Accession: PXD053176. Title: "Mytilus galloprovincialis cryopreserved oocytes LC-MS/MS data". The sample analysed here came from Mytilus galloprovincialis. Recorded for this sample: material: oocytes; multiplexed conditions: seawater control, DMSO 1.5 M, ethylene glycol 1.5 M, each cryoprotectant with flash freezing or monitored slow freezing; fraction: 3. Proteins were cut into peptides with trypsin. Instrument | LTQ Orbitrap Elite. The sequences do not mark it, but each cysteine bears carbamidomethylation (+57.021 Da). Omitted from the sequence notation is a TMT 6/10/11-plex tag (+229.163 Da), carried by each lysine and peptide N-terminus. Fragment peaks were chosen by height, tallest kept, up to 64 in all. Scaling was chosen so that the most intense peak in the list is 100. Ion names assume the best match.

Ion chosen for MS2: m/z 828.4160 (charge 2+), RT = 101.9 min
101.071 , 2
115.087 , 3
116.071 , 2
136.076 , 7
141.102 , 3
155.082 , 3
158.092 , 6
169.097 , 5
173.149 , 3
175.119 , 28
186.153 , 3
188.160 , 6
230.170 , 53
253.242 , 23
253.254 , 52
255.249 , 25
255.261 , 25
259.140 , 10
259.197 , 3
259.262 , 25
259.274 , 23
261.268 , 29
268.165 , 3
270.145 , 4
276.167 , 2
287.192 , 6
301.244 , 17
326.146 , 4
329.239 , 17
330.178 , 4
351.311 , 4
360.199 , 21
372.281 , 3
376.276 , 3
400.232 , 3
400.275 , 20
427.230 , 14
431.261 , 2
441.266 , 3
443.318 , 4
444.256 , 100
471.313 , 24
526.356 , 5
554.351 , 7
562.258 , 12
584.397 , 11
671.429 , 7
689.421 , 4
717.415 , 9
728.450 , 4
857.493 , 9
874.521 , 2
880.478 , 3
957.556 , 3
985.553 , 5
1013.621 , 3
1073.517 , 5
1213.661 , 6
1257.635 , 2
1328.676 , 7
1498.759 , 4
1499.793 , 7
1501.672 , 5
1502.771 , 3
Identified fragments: 175.119: y1 +R, 360.199: y3 +GQ, 562.258: y5 +SD, 287.192: b1 +G, 441.266: b3 +PG, 554.351: b4 +L, 717.415: b5 +Y, 880.478: b6 +Y, 158.092: y1-17, 259.197: a1, 526.356: a4, 689.421: a5, 101.071: Imm-Q, 136.076: Imm-Y, 230.170: whole tag
Candidate: GPGLYYVDSDGQR (high)
Chemical formula: C70[13C]4H111N18[15N]O24
Monoisotopic mass: 1654.8154 Da
Mass error: +1.2 ppm
Protein match: Proteasome subunit beta (MGAL_10B088456, A0A8B6FB32)
Protein positions: 176-188
Species: Mytilus galloprovincialis
Measured neutral mass: 1654.817 Da
Likely also present: VAAISGEQIDPATR, charge 2, m/z 828.96; its peaks: 276.167: y2, 400.275: b2, 444.256: y4, 471.313: b3, 584.397: b4, 671.429: b5, 728.450: b6, 857.493: b7, 985.553: b8, 1073.517: y10, 1213.661: b10, 1328.676: y13